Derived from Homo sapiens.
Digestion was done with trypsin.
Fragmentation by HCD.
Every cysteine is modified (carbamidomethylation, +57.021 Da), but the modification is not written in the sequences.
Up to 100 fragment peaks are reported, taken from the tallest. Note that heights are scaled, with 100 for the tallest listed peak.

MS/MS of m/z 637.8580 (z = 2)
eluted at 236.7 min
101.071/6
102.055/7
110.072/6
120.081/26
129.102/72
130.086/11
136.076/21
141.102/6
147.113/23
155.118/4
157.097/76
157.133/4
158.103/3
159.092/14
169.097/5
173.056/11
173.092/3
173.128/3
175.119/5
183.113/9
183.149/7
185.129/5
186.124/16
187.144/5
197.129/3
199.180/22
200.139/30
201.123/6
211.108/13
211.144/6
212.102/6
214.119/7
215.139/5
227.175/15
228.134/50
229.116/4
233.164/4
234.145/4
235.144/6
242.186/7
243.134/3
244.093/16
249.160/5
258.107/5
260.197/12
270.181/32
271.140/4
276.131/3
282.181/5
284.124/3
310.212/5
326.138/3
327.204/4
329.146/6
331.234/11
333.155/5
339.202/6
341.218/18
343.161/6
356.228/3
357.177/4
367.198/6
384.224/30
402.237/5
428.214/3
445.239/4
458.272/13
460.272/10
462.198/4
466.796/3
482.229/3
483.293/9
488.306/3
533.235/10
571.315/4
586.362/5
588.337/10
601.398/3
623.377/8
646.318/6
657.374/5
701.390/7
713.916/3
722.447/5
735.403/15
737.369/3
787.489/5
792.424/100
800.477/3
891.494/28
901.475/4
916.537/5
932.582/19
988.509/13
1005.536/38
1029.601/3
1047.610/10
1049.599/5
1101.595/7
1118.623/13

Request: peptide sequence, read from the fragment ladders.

The precursor at m/z 637.8580, charge 2+, has a neutral mass of 1273.701 Da.

y ladder as read from the C-terminus, with water plus a proton (19.018) as the base:
y1 147.113: +128.095 = K
y2 260.197: +113.084 = L/I
y3 331.234: +71.037 = A
y4 460.272: +129.038 = E
y5 588.337: +128.065 = Q
y6 735.403: +147.066 = F
y7 792.424: +57.021 = G
y8 891.494: +99.070 = V
y9 1005.536: +114.042 = N
y10 1118.623: +113.087 = L/I
Delta (MH+ - last y): 156.09 = possibly R, or G + V (order not shown)

We read the b series from the N-terminus, starting from a proton (1.007):
b? 157.097: +156.090 = possibly R, or G + V (order not shown)
b? 270.181: +113.084 = L/I
b? 384.224: +114.043 = N
b? 483.293: +99.069 = V

The steps fix [156.090 Da]LNVGFQEALK, where a mass stands for residues that they leave open. Read L as L or I.

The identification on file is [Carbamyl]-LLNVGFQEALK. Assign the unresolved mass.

156.090 = [Carbamyl]-L (calculated 156.090)
Peptide mass: 1273.703 Da (calculated).

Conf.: high, 99%
Fragment assignments: immonium Q at 101.071; immonium E at 102.055; immonium F at 120.081; a1 at 129.102; y1-NH3 at 130.086; y1 at 147.113; b1 at 157.097; internal-AL-CO at 157.133; b1 iso1 at 158.103; internal-AL at 185.129; internal-NV-CO at 186.124; internal-NV at 214.119; a2 at 242.186; internal-QE at 258.107; y2 at 260.197; b2 at 270.181; internal-NVG at 271.140; internal-LNV at 327.204; internal-QEA at 329.146; y3 at 331.234; internal-GFQ at 333.155; a3 at 356.228; b3-NH3 at 367.198; b3 at 384.224; y4 at 460.272; internal-GFQE at 462.198; b4 at 483.293; y5 at 588.337; y6 at 735.403; y7 at 792.424; y8 at 891.494; y9-NH3 at 988.509; y9 at 1005.536; y10-NH3 at 1101.595; y10 at 1118.623
Further peaks fit a co-eluting peptide: NLDPLVYLLSK (2+, m/z 637.87): b2 at 228.134; y2 at 234.145; b3 at 343.161; y5 at 623.377; y6 at 722.447; y8 at 932.582; y9 at 1047.610